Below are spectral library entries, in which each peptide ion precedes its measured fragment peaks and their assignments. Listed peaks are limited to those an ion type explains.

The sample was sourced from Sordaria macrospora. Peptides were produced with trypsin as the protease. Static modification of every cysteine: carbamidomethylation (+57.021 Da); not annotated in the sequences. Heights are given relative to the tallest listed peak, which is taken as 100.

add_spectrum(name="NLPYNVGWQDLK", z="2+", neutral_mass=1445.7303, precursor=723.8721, masses=np.array([129.103,130.087,136.076,147.113,157.098,159.092,200.139,228.134,233.128,242.186,260.197,261.123,325.188,357.177,375.167,375.222,430.172,474.235,485.275,486.256,487.192,503.280,531.252,601.801,610.308,689.358,717.336,746.383,845.454,959.493,1122.556,1219.608]), heights=np.array([14,6,9,10,3,4,100,16,37,2,20,20,5,2,30,6,2,12,2,2,5,9,2,2,14,16,5,62,28,61,32,84]), annotation=["y1-H2O","y1-NH3","imm Y","y1","internal VG","imm W","a2","b2","internal PY-CO","y2-H2O","y2","internal PY","b3","internal QDL","internal PYN","y3","internal WQD","internal PYNV","y4-H2O","y4-NH3","internal GWQD","y4","internal PYNVG","y10-NH3++","y10++","y5","internal PYNVGW","y6","y7","y8","y9","y10"])
Confidence: 0.99

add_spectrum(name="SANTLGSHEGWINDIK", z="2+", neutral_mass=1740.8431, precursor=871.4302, masses=np.array([129.103,130.086,131.081,147.113,159.076,188.104,198.088,216.098,230.078,242.186,260.197,273.119,343.162,356.157,374.167,375.223,469.239,489.265,602.351,628.304,684.846,735.373,741.839,750.351,768.363,788.437,792.397,845.452,897.406,954.422,974.494,1094.526,1111.557,1112.512,1140.509,1198.598,1237.586,1238.574,1253.590,1255.617,1367.643,1368.684,1465.618,1469.740,1482.661,1567.743,1595.734]), heights=np.array([21,16,4,32,8,4,7,11,7,7,51,7,10,25,29,10,12,21,16,6,8,10,3,6,7,5,3,33,18,9,30,4,30,13,23,23,9,5,18,100,5,25,7,4,53,4,11]), annotation=["y1-H2O","y1-NH3","a2","y1","b2","internal NT-CO","internal NT-H2O","internal NT","internal ND","y2-H2O","y2","b3","internal IND","b4-H2O","b4","y3","b5-H2O","y4","y5","y11++","y12++","y13++","b14++","b8-H2O","b8","y6","y14++","y7","b9","b10","y8","y9-NH3","y9","a11","b11","y10","y11-H2O","y11-NH3","b12","y11","b13","y12","b14-NH3","y13","b14","a15","b15"])
Confidence: 0.99

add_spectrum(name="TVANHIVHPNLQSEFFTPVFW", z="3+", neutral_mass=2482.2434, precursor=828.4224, masses=np.array([173.128,197.128,201.123,205.097,212.103,231.112,249.123,298.175,344.197,352.165,453.244,523.260,548.287,636.346,735.417,855.443,872.472,909.449,1324.708,1393.725,1411.734,1522.774,1540.784,1659.858,1669.830,1687.856,1834.915,1917.960]), heights=np.array([9,35,7,57,3,5,4,5,15,91,4,11,26,11,17,3,45,6,22,10,13,40,83,21,9,100,57,87]), annotation=["a2","internal PV","b2","y1","internal PN","internal FT-H2O","internal FT","internal TPV","internal PVF","y2","internal PNLQ","b5","y4","b6","b7","b8-NH3","b8","b16-NH3++","b12","b13-H2O","b13","b14-H2O","b14","a15","b15-H2O","b15","b16","b17-H2O"])
Confidence: 0.99